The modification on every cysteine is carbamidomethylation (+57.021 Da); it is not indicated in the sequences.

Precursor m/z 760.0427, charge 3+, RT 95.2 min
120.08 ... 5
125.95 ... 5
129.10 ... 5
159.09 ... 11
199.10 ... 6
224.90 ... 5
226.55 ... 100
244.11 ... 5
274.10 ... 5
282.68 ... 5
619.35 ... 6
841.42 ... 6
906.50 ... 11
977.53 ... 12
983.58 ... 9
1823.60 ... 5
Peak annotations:
m/z 619.35: y5
m/z 906.50: y8
m/z 977.53: y9
m/z 244.11: b2
m/z 120.08: imm(F)
m/z 159.09: imm(W)
Proposed peptides:
1. WGEWDADKEALASSLSIFPR: toss-up
Precursor neutral mass: 2277.106 Da

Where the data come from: The sample was obtained from Fomitopsis pinicola. The proteins were cleaved with trypsin. The instrument was Orbitrap Exploris 480.